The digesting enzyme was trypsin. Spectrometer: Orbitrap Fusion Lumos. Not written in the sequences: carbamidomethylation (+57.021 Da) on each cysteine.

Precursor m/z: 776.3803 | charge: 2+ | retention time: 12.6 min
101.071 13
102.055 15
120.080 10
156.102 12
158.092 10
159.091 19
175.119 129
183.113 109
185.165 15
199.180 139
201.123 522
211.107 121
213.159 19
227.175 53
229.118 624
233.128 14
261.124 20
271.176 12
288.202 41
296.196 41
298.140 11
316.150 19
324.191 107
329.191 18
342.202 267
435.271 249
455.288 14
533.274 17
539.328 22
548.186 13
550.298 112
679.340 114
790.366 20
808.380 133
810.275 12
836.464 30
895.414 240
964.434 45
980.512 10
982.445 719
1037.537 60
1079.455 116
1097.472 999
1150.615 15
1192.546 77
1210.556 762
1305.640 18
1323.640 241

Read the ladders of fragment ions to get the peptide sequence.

The precursor appears at m/z 776.3803 with charge 2+; its neutral mass is 1550.746 Da.

y series, C-terminal end first, starting from the mass of water plus a proton (19.018):
y1 175.119: +156.101 = R
y2 288.202: +113.083 = L/I
y3 435.271: +147.069 = F
y4 550.298: +115.027 = D
y5 679.340: +129.042 = E
y6 808.380: +129.040 = E
y7 895.414: +87.034 = S
y8 982.445: +87.031 = S
y9 1097.472: +115.027 = D
y10 1210.556: +113.084 = L/I
y11 1323.640: +113.084 = L/I
The gap from the last y ion to the whole peptide (MH+) is 228.11, which corresponds to a gap that fits D + L/I, or E + V (order open)

b series, read from the N-terminus, beginning at a proton (1.007):
b2 229.118: +228.111 = a gap that fits D + L/I, or E + V, or M + P (order open)
b3 342.202: +113.084 = L/I
b4 455.288: +113.086 = L/I

Putting the steps together: [228.111 Da]LLDSSEEDFLR. This is not a full sequence. L stands for leucine or isoleucine, which have the same mass.

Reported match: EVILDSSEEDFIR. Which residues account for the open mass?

EV accounts for the 228.111 gap (calc. 228.111).
Its calculated mass is 1550.746 Da, and the precursor gives 1550.746.

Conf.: 99%
Ion assignments:
1097.472  y9
1210.556  y10
982.445  y8
229.118  b2
201.123  a2
342.202  b3
435.271  y3
1323.640  y11
895.414  y7
199.180  int(IL-CO)
808.380  y6
175.119  y1
211.107  b2-H2O
1079.455  y9-H2O
679.340  y5
550.298  y4
324.191  b3-H2O
1192.546  y10-H2O
227.175  int(IL)
964.434  y8-H2O
288.202  y2
790.366  y6-H2O
316.150  int(LDS)
213.159  int(VI)
1305.640  y11-H2O
533.274  y4-NH3
185.165  int(VI-CO)
102.055  a1
455.288  b4
271.176  y2-NH3
298.140  int(LDS-H2O)
120.080  immonium F
158.092  y1-NH3